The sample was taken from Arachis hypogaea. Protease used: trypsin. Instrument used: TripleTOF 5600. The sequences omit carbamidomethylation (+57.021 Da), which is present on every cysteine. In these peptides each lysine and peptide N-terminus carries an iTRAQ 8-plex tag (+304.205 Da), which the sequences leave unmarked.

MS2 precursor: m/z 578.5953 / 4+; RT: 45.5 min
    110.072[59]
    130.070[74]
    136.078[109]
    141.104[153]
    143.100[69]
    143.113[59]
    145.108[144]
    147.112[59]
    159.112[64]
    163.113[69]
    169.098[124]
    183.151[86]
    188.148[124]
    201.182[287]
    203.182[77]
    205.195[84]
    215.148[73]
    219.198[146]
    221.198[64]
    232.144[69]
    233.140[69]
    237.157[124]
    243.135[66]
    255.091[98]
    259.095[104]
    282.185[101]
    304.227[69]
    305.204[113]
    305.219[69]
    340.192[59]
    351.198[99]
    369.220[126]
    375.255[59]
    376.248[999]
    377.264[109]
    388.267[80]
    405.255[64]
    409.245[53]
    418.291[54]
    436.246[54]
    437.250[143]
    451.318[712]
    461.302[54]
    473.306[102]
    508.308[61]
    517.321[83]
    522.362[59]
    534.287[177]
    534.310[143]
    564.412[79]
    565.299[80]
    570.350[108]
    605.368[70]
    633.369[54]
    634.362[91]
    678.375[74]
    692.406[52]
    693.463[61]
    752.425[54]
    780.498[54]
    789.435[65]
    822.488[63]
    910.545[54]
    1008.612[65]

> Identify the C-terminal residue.
It is lysine (K).

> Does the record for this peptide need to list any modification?
No, none to report.

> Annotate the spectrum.
y1 +K (451.32); y2 +L (564.41); y4 +EE (822.49); b1 +A (376.25); b2 +P (473.31); b3 +P (570.35); b5 +PI (780.50); b7 +EV (1008.61); int. PAL (282.19)

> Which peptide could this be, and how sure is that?
APPPIEVPALSLEELK 0.99

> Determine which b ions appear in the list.
b1, b2, b3, b5 and b7.

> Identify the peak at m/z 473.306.
Peak m/z 473.306 -> b2: the first 2 residues (AP), charge 1+.

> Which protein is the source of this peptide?
non-specific protein-tyrosine kinase (DS421_19g668730, A0A6B9VEA7), residues 50 to 65; it is shared, with other genes numbering 2.